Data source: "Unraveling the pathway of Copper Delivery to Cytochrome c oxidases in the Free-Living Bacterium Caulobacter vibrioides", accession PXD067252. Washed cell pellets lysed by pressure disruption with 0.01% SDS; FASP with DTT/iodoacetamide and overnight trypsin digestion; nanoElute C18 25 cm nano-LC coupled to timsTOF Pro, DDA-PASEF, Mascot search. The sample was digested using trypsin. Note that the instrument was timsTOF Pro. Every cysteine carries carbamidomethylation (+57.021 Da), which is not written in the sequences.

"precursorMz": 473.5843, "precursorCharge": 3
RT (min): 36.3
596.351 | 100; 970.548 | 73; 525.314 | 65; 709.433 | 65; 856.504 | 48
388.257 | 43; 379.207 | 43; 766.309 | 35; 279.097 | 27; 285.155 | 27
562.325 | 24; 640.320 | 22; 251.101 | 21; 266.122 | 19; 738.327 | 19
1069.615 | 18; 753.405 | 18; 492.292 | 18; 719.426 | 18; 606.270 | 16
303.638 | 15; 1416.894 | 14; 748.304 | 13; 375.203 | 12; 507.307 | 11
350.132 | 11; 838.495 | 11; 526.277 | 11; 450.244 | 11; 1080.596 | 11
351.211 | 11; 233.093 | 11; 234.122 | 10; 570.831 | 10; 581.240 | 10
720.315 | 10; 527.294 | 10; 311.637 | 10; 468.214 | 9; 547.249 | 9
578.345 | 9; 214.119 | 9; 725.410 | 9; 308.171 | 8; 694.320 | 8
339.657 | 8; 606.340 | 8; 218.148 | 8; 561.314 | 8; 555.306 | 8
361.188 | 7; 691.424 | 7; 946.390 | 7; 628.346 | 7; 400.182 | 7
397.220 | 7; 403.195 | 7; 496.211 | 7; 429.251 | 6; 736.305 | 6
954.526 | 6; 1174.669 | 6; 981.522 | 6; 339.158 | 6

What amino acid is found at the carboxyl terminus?
Lysine (K).

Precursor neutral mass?
1417.731 Da, where the mass equals 3 times (m/z − 1.00728).

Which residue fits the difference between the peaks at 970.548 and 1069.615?
Delta = 99.067; match: valine (V) (residue mass 99.068).

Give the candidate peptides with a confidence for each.
YDAVNFIAHGIAK (confidence 99%)

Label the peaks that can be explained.
  214.119 internal VN
  218.148 y_2
  251.101 a_2
  266.122 internal AHG
  279.097 b_2
  285.155 internal AVN
  308.171 internal HGI
  350.132 b_3
  361.188 internal VNF
  375.203 internal NFI
  379.207 internal IAHG
  388.257 y_4
  400.182 internal DAVN
  525.314 y_5
  570.831 y_11++
  596.351 y_6
  628.346 y_12++
  709.433 y_7
  856.504 y_8
  970.548 y_9
  1069.615 y_10

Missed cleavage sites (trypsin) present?
Missed cleavages: none.

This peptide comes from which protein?
ATP-dependent clp protease ATP-binding subunit ClpA (clpA, A0A0H3C9D6), residues 133 to 145.

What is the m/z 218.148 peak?
At m/z 218.148 the ion is y_2, which denotes the last 2 residues (AK), charge 1+.